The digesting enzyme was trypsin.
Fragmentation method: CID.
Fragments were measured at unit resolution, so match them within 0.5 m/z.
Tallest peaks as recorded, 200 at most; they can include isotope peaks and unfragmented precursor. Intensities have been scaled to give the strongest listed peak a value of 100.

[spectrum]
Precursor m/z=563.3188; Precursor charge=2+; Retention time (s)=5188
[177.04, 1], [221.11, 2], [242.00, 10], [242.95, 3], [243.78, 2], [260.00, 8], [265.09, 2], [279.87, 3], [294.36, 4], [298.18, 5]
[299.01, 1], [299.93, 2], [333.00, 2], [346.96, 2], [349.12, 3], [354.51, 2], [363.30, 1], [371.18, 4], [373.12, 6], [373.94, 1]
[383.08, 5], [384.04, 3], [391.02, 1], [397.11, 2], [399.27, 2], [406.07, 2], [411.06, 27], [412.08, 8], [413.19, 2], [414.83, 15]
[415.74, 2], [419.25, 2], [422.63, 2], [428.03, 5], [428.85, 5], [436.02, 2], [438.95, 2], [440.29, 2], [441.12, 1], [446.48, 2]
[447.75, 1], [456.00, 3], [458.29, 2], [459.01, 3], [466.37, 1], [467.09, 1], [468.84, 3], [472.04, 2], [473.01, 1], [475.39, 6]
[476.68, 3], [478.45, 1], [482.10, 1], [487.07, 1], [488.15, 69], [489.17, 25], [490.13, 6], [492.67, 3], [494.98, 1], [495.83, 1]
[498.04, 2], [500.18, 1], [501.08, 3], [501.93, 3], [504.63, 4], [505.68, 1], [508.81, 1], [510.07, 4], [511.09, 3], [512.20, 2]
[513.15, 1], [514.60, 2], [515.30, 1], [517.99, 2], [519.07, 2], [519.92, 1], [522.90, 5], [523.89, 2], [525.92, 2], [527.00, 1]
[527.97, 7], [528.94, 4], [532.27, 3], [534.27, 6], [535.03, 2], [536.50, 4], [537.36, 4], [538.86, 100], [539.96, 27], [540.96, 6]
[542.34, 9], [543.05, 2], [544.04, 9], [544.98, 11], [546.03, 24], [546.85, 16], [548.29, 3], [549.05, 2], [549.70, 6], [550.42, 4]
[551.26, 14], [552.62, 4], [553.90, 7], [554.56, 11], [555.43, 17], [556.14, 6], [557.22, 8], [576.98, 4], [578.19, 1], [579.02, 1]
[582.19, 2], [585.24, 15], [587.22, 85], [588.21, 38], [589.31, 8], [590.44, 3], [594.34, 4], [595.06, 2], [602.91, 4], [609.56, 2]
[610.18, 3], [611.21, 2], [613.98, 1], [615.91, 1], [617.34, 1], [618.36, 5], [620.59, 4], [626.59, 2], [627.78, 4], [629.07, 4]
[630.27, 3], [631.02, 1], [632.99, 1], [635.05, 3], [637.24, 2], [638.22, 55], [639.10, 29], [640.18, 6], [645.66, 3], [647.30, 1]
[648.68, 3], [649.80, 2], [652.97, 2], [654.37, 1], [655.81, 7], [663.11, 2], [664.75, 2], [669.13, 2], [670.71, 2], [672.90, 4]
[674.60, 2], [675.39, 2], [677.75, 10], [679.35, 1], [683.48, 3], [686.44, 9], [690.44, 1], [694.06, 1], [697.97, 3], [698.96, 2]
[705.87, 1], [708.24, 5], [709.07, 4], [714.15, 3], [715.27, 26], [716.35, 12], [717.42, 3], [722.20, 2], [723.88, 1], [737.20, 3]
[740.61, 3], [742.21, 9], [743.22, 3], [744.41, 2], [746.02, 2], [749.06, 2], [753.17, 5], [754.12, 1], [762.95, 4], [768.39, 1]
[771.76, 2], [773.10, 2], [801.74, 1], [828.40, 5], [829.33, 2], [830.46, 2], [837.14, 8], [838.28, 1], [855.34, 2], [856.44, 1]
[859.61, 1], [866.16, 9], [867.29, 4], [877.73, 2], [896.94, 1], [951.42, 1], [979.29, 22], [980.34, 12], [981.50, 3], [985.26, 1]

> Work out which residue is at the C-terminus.
The residue is lysine (K).

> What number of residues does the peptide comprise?
It contains 9 residues.

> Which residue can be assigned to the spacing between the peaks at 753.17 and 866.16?
Difference 112.99, in line with leucine or isoleucine (L/I) (residue mass 113.08).

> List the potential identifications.
[Gln->pyro-Glu]-QWLQVDLLK (almost certain, 99%)

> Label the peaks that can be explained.
ion	m/z
y2-H2O	242.00
y2	260.00
y3	373.12
y3 13C	373.94
a3	383.08
b3	411.06
b3 13C	412.08
y7²⁺	414.83
y4	488.15
y4 13C	489.17
y5	587.22
y5 13C	588.21
b5	638.22
b5 13C	639.10
y6	715.27
y6 13C	716.35
b6	753.17
b6 13C	754.12
y7	828.40
y7 13C	829.33
b7	866.16
b7 13C	867.29
b8	979.29
b8 13C	980.34

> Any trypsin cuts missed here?
There are none.